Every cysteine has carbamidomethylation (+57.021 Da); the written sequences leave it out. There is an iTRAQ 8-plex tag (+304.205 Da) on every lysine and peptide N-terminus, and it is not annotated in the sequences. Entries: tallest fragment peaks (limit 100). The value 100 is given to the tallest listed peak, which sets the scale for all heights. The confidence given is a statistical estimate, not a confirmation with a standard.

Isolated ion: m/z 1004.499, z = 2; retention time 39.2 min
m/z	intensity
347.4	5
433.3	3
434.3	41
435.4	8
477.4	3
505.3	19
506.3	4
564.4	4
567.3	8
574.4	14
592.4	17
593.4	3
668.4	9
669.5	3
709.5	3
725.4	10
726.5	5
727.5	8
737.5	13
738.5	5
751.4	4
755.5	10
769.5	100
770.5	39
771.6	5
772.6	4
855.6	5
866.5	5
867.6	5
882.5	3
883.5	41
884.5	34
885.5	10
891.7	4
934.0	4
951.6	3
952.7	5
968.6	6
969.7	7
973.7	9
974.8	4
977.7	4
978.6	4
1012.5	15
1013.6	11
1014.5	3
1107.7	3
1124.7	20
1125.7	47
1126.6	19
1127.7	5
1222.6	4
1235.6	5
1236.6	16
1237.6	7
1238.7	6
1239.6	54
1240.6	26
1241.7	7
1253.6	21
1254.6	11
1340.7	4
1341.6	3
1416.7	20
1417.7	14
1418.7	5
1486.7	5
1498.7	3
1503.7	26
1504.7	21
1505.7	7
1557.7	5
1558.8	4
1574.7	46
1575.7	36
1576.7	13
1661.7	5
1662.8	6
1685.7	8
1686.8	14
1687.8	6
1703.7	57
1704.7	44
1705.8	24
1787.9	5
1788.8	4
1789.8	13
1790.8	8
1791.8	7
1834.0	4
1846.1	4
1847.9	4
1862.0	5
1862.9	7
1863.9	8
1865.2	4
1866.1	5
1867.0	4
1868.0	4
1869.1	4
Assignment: EASYQLQDTTGYTAR
P(correct): 0.99
Other possibilities: none found
Modifications: only the fixed ones
Elemental formula: C79[13C]7H134N23[15N]O31
Theoretical neutral mass: 2006.9852 Da
Bond coverage: 13 of 14
Protein match: IQ motif and Sec7 domain ArfGEF 2 (Iqsec2, A0A8I6GKX8)
Observed mass: 2006.983 Da
Residues the ladder does not order: T13-A14
Peak identities: 347.4 = y3, 434.3 = b1, 435.4 = b1 13C, 477.4 = a2, 505.3 = b2, 506.3 = b2 13C, 564.4 = a3, 567.3 = y5, 574.4 = b3-H2O, 592.4 = b3, 593.4 = b3 13C, 668.4 = y6, 669.5 = y6 13C, 727.5 = a4, 737.5 = b4-H2O, 738.5 = b4-H2O 13C, 751.4 = y7-H2O, 755.5 = b4, 769.5 = y7, 770.5 = y7 13C, 855.6 = a5, 883.5 = b5, 968.6 = a6, 1012.5 = y9, 1013.6 = y9 13C, 1124.7 = b7, 1125.7 = y10, 1126.6 = y10 13C, 1222.6 = b8-NH3, 1235.6 = y11-H2O, 1236.6 = y11-NH3, 1237.6 = y11-NH3 13C, 1239.6 = b8, 1240.6 = b8 13C, 1253.6 = y11, 1254.6 = y11 13C, 1340.7 = b9, 1341.6 = b9 13C, 1416.7 = y12, 1417.7 = y12 13C, 1486.7 = y13-NH3, 1498.7 = b11, 1503.7 = y13, 1504.7 = y13 13C, 1557.7 = y14-NH3, 1558.8 = y14-NH3 13C, 1574.7 = y14, 1575.7 = y14 13C, 1661.7 = b12, 1662.8 = b12 13C, 1834.0 = b14

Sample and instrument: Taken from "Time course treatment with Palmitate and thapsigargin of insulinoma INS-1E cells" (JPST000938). The sample was obtained from Rattus rattus. Sample conditions: material: INS-1E insulinoma cells; strain: INS-1E. enzyme=trypsin. Mass spectrometer LTQ Orbitrap Velos, fragmentation CID. Fragment masses are of low resolution, good to about 0.5 m/z.